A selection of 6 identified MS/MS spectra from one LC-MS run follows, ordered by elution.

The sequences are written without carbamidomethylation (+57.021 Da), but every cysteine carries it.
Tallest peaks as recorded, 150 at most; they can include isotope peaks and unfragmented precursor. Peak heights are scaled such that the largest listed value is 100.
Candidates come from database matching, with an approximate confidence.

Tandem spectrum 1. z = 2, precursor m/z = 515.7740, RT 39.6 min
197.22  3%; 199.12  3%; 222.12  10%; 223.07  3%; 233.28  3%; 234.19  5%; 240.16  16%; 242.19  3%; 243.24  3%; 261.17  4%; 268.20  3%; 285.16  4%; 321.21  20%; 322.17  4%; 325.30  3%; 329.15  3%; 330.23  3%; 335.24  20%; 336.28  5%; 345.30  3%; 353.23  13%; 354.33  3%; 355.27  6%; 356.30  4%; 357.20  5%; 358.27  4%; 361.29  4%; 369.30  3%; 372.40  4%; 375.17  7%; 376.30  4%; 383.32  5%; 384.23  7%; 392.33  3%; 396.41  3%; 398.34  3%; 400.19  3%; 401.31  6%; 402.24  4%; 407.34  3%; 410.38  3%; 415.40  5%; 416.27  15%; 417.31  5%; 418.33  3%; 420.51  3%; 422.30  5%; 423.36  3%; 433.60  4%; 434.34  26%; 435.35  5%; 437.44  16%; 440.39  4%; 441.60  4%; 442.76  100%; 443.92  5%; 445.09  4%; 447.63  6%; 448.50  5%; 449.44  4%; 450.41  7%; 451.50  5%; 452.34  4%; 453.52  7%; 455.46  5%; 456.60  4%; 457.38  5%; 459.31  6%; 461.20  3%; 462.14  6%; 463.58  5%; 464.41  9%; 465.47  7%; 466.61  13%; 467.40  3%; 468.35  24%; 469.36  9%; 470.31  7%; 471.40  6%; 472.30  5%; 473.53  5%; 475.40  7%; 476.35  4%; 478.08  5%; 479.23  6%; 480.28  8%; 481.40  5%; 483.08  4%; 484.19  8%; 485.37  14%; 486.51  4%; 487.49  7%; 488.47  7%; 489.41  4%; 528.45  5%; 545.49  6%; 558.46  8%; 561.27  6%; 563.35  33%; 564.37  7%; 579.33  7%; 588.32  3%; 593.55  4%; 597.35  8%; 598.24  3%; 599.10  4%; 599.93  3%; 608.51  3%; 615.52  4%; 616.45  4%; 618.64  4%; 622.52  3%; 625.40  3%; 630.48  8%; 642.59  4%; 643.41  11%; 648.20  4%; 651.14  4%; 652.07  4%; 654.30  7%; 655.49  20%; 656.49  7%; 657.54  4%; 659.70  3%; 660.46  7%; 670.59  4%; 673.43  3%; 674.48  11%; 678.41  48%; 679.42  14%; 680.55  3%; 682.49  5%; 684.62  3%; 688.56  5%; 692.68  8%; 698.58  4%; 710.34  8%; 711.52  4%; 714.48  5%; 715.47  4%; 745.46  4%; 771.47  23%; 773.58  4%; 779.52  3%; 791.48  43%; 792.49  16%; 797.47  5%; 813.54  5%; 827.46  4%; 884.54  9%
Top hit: (-17.03)-QKLDEISSK 0.99
Explained peaks: 442.76 [b(8)++] | 678.41 [y(6)+] | 791.48 [y(7)+] | 563.35 [y(5)+] | 434.34 [y(4)+] | 468.35 [b(4)+] | 335.24 [b(3)-H2O+] | 321.21 [y(3)+] | 240.16 [b(2)+] | 792.49 [y(7)+ 13C] | 416.27 [y(4)-H2O+] | 679.42 [y(6)+ 13C] | 353.23 [b(3)+] | 222.12 [b(2)-H2O+] | 884.54 [b(8)+] | 469.36 [b(4)+ 13C] | 597.35 [b(5)+] | 579.33 [b(5)-H2O+] | 564.37 [y(5)+ 13C] | 234.19 [y(2)+] | 435.35 [y(4)+ 13C] | 797.47 [b(7)+] | 325.30 [a(3)+] | 354.33 [b(3)+ 13C] | 598.24 [b(5)+ 13C]

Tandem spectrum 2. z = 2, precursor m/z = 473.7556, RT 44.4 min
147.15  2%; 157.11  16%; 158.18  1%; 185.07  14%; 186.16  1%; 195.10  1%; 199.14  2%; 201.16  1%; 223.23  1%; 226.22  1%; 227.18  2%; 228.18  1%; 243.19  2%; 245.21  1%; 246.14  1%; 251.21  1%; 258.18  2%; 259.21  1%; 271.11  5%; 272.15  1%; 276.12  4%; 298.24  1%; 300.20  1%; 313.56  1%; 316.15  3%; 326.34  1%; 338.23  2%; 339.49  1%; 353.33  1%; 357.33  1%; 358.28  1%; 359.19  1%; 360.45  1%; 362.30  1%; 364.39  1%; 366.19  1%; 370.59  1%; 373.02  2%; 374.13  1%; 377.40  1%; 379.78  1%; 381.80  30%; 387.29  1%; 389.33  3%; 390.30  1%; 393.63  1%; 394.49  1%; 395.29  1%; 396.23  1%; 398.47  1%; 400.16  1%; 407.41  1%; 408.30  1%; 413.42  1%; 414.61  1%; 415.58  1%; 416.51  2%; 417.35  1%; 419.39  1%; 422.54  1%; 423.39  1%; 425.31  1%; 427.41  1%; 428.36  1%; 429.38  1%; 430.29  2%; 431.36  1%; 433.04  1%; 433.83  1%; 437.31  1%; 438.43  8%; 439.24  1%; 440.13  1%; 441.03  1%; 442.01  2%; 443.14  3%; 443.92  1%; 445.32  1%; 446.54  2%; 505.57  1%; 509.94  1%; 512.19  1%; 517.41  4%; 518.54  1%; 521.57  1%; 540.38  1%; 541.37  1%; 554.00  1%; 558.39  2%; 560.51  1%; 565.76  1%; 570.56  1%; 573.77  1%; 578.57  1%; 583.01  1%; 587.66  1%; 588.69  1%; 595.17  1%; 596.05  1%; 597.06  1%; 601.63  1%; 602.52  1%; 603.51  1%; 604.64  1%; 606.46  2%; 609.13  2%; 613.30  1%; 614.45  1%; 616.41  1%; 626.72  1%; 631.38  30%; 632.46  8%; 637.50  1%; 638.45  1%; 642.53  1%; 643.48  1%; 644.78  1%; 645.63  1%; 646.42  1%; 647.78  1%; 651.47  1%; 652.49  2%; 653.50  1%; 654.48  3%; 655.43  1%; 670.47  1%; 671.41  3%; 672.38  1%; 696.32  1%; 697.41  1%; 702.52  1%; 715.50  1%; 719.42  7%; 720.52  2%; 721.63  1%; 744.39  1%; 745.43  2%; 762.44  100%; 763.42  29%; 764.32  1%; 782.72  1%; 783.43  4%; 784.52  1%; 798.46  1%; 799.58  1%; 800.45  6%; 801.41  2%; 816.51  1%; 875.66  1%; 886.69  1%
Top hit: AIMNQLEK 0.99
Explained peaks: 762.44 [y(6)+] | 631.38 [y(5)+] | 381.80 [y(6)++] | 763.42 [y(6)+ 13C] | 157.11 [a(2)+] | 185.07 [b(2)+] | 438.43 [y(7)++] | 632.46 [y(5)+ 13C] | 800.45 [b(7)+] | 276.12 [y(2)+] | 517.41 [y(4)+] | 783.43 [b(7)-NH3+] | 671.41 [b(6)+] | 389.33 [y(3)+] | 654.48 [b(6)-NH3+] | 745.43 [y(6)-NH3+] | 258.18 [y(2)-H2O+] | 801.41 [b(7)+ 13C] | 672.38 [b(6)+ 13C] | 518.54 [y(4)+ 13C] | 784.52 [b(7)-NH3+ 13C] | 655.43 [b(6)-NH3+ 13C] | 390.30 [y(3)+ 13C]

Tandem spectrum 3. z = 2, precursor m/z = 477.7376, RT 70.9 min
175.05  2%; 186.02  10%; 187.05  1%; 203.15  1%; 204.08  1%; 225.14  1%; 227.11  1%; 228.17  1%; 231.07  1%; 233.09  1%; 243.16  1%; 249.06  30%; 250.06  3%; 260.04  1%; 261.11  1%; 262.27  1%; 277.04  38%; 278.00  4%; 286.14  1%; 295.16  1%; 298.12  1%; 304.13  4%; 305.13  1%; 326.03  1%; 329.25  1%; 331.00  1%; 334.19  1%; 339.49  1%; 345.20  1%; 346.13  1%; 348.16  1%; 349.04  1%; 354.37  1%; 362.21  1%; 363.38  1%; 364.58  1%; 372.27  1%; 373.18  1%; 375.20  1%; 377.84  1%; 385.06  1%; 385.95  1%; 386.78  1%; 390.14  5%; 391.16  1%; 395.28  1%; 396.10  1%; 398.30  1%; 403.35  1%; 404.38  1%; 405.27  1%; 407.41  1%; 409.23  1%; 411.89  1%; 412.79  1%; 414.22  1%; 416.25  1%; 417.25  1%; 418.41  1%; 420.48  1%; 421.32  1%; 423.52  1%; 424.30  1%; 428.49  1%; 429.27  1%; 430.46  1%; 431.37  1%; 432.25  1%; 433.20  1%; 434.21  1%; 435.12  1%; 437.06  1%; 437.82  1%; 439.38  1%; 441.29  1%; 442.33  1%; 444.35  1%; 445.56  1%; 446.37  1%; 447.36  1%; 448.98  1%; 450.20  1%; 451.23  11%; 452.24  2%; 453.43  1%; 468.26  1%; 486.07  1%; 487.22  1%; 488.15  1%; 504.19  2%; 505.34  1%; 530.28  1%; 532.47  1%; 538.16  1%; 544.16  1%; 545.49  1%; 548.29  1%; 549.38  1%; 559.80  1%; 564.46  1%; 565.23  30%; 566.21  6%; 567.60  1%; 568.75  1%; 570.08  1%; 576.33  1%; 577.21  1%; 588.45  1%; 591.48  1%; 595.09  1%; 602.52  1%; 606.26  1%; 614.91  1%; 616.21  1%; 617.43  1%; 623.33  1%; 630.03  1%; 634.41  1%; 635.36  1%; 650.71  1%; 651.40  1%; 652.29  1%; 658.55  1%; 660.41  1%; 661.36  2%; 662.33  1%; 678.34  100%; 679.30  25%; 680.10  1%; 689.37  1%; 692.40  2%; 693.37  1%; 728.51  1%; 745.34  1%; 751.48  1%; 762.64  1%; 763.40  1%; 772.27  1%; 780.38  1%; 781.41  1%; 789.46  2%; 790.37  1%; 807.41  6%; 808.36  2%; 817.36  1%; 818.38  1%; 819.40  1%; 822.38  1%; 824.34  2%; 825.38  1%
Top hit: FELNFER 0.99
Explained peaks: 678.34 [y(5)+] | 277.04 [b(2)+] | 249.06 [a(2)+] | 565.23 [y(4)+] | 679.30 [y(5)+ 13C] | 451.23 [y(3)+] | 566.21 [y(4)+ 13C] | 807.41 [y(6)+] | 390.14 [b(3)+] | 304.13 [y(2)+] | 808.36 [y(6)+ 13C] | 504.19 [b(4)+] | 661.36 [y(5)-NH3+] | 452.24 [y(3)+ 13C] | 391.16 [b(3)+ 13C] | 662.33 [y(5)-NH3+ 13C] | 505.34 [b(4)+ 13C]

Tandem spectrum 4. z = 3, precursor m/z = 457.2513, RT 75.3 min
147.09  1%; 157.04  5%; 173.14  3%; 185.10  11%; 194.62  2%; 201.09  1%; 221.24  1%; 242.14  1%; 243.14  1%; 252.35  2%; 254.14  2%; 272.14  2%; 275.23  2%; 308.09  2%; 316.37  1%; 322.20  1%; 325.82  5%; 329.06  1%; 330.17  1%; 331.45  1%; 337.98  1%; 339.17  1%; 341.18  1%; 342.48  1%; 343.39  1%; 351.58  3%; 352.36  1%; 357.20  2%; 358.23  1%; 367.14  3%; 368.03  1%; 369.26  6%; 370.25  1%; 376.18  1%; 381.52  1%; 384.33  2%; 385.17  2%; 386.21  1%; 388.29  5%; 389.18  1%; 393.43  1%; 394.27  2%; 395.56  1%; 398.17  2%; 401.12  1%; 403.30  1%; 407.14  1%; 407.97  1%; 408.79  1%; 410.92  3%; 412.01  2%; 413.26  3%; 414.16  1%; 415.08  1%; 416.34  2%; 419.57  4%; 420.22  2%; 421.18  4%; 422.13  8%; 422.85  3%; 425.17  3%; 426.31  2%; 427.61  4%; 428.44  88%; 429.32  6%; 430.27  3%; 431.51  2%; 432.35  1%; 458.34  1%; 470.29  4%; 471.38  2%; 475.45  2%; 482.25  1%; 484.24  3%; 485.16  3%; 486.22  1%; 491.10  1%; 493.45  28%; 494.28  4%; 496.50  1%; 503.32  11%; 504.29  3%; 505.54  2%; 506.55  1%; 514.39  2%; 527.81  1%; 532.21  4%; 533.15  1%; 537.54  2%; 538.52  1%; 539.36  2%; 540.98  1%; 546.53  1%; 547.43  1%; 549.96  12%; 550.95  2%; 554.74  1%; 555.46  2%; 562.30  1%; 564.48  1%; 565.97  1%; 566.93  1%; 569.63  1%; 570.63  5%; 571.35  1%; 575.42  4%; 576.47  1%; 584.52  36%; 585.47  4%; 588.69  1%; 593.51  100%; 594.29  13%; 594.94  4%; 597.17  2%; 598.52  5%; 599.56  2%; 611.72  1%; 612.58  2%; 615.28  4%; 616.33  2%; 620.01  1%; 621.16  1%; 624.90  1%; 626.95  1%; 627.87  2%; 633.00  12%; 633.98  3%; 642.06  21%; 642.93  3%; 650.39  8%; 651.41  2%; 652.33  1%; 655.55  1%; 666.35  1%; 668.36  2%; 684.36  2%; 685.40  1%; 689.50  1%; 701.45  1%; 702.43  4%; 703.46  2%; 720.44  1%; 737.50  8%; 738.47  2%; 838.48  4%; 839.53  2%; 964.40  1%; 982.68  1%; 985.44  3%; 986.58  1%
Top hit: SPSLFTSFDIKK 0.99
Explained peaks: 593.51 [y(10)++] | 428.44 [y(11)+++] | 584.52 [y(10)-H2O++] | 493.45 [y(8)++] | 642.06 [y(11)++] | 549.96 [y(9)++] | 633.00 [y(11)-H2O++] | 185.10 [b(2)+] | 503.32 [y(4)+] | 650.39 [y(5)+] | 737.50 [y(6)+] | 369.26 [y(6)++] | 388.29 [y(3)+] | 838.48 [y(7)+] | 615.28 [b(6)-H2O+] | 532.21 [b(5)+] | 985.44 [y(8)+] | 738.47 [y(6)+ 13C] | 839.53 [y(7)+ 13C] | 385.17 [b(4)+] | 254.14 [b(3)-H2O+] | 272.14 [b(3)+] | 651.41 [y(5)+ 13C] | 616.33 [b(6)-H2O+ 13C] | 986.58 [y(8)+ 13C] | 533.15 [b(5)+ 13C] | 389.18 [y(3)+ 13C]

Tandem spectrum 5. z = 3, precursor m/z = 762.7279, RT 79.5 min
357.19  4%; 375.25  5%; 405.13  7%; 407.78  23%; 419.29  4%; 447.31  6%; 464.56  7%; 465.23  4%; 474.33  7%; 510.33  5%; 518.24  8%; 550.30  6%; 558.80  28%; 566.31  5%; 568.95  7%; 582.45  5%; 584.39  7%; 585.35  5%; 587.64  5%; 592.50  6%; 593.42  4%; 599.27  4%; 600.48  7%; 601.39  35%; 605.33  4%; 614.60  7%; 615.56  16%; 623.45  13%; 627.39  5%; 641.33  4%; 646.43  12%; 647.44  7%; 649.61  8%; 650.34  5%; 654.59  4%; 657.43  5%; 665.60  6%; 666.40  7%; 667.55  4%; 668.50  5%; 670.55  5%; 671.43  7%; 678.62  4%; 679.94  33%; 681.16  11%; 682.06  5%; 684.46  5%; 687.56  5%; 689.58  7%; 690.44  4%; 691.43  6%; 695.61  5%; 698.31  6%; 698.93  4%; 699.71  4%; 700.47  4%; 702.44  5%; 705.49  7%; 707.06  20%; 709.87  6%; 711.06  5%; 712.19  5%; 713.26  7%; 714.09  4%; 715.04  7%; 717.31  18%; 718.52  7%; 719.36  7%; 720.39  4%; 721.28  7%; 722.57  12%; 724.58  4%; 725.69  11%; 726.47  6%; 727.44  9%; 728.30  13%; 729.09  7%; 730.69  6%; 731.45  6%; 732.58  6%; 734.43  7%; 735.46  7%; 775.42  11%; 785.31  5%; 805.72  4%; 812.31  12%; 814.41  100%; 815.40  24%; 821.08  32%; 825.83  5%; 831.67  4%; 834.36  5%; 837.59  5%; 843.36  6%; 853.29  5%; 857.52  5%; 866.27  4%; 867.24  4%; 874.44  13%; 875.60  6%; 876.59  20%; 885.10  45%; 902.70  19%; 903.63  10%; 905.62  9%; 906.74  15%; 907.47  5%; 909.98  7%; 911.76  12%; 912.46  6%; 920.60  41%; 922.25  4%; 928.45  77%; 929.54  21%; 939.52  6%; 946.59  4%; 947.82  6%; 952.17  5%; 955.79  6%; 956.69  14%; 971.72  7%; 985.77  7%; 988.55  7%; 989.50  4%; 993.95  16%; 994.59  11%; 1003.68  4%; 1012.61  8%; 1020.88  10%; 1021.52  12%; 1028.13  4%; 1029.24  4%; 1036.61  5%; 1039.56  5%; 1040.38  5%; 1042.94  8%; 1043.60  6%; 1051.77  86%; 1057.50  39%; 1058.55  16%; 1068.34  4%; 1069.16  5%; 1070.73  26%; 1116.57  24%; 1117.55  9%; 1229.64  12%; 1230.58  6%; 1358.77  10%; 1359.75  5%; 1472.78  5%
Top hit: AIDFAQEVNKIENPNEVEVK 0.99
Explained peaks: 814.41 [y(7)+] | 1051.77 [y(18)++] | 928.45 [y(8)+] | 885.10 [y(15)++] | 920.60 [y(16)++] | 1057.50 [y(9)+] | 679.94 [b(12)++] | 821.08 [y(14)++] | 558.80 [b(10)++] | 1070.73 [b(19)++] | 815.40 [y(7)+ 13C] | 1116.57 [b(10)+] | 407.78 [y(7)++] | 929.54 [y(8)+ 13C] | 707.06 [y(12)++] | 717.31 [y(6)+] | 993.95 [y(17)++] | 615.56 [b(11)++] | 1058.55 [y(9)+ 13C] | 906.74 [b(16)++] | 956.69 [b(17)++] | 874.44 [b(8)+] | 646.43 [b(6)+] | 1229.64 [b(11)+] | 775.42 [b(7)+] | 1020.88 [b(18)++] | 1358.77 [b(12)+] | 1117.55 [b(10)+ 13C] | 518.24 [b(5)+] | 988.55 [b(9)+] | 474.33 [y(4)+] | 647.44 [b(6)+ 13C] | 1230.58 [b(11)+ 13C] | 875.60 [b(8)+ 13C] | 1359.75 [b(12)+ 13C] | 375.25 [y(3)+] | 1472.78 [b(13)+] | 357.19 [y(3)-H2O+] | 989.50 [b(9)+ 13C]

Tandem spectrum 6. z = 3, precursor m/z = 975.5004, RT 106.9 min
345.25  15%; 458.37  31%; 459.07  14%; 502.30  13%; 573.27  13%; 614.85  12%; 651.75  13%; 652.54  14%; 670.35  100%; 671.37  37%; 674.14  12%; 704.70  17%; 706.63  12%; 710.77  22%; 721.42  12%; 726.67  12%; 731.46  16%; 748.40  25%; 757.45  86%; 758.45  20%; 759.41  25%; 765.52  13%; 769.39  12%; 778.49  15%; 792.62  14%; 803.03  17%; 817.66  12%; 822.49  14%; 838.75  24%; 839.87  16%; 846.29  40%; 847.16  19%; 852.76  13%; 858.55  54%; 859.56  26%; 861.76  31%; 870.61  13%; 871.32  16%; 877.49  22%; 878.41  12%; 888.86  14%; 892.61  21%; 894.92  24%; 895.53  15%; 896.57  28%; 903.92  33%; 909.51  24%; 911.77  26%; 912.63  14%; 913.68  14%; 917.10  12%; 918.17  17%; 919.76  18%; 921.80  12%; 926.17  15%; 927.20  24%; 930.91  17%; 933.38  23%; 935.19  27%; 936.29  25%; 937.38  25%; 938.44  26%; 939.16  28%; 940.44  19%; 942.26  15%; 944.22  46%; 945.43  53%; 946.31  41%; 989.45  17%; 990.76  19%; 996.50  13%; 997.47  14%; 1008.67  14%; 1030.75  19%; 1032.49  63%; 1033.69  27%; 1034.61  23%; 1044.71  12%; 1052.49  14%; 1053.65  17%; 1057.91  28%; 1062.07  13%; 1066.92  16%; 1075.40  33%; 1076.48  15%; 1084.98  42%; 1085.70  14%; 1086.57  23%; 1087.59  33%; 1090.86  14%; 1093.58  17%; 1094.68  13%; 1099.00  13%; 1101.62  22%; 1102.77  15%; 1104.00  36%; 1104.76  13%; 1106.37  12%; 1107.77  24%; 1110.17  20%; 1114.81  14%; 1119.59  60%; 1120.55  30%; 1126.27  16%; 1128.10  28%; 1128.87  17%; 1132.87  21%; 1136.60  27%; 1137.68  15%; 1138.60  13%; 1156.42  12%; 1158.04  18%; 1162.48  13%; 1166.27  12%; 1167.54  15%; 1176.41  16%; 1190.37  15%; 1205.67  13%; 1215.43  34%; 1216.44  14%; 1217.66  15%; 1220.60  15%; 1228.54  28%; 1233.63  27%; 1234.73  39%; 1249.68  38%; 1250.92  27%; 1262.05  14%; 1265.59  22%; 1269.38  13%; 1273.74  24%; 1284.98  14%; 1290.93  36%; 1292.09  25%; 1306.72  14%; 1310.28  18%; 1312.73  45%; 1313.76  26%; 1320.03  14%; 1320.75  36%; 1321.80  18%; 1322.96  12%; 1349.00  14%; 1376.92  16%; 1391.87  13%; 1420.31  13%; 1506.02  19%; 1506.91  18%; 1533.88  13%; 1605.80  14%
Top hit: KIDIYDLQFLAANWNSSSTSPDLGIR 0.99
Explained peaks: 670.35 [y(6)+] | 757.45 [y(7)+] | 1032.49 [y(10)+ or y(19)++] | 1119.59 [y(11)+] | 858.55 [y(8)+] | 945.43 [y(9)+] | 1084.98 [b(19)++] | 946.31 [y(9)+ 13C] | 846.29 [b(14)++] | 1249.68 [b(10)+] | 671.37 [y(6)+ 13C] | 1320.75 [b(11)+] | 1290.93 [b(23)++] | 903.92 [b(15)++] | 458.37 [y(4)+] | 1120.55 [y(11)+ 13C] | 1128.10 [b(20)++] | 1136.60 [b(9)+] | 1233.63 [y(12)+] | 859.56 [y(8)+ 13C] | 748.40 [b(6)+] | 1101.62 [y(11)-H2O+] | 758.45 [y(7)+ 13C] | 990.76 [b(17)++] | 1321.80 [b(11)+ 13C] | 803.03 [y(15)++] | 345.25 [y(3)+] | 1102.77 [y(11)-H2O+ 13C] | 1137.68 [b(9)+ 13C] | 573.27 [y(5)+] | 1391.87 [b(12)+]

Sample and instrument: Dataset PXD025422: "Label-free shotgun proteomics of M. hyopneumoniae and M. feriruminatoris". The study covers Mesomycoplasma hyopneumoniae 232 and Mycoplasma feriruminatoris. Sample conditions: strain: 232; material: cells; medium: Hayflick medium without glucose with 0.5% sodium pyruvate; time: 48 h growth. The digest was prepared with trypsin. Instrument: LTQ Orbitrap Velos (fragmentation by CID). Fragment masses are of low resolution, good to about 0.5 m/z.